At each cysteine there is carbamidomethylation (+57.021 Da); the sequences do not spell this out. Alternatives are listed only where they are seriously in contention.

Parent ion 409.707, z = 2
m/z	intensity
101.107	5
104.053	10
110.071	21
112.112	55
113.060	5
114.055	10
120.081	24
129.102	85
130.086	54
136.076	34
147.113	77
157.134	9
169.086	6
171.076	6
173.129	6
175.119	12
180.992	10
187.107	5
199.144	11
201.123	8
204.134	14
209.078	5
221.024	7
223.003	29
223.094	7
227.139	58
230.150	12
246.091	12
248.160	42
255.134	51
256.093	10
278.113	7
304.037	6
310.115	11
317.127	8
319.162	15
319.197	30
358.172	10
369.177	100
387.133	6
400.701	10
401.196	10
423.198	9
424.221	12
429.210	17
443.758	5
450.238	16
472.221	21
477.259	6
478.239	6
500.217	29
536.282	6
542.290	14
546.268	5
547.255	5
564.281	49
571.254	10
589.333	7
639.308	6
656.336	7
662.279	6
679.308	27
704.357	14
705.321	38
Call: [+26.0157]-LDNMATK
Chance of being right: 90%
Modified residues: an acetaldehyde adduct on the N-terminus
Explained intensity: 64%
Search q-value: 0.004
Observed mass: 817.399 Da
Residues the ladder does not order: none
Annotation:
101.107  imm(K)
104.053  imm(M)
112.112  a1
129.102  y1-H2O
130.086  y1-NH3
147.113  y1
227.139  a2
230.150  y2-H2O
246.091  int NM
248.160  y2
255.134  b2
317.127  int NMA
319.197  y3
369.177  b3
400.701  parent-H2O++
401.196  parent-NH3++
450.238  y4
472.221  a4
500.217  b4
546.268  y5-H2O
547.255  y5-NH3
564.281  y5
571.254  b5
662.279  y6-NH3
679.308  y6

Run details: Proteins were cut into peptides with trypsin. The spectra come from Orbitrap Exploris 480, and fragmentation was by HCD.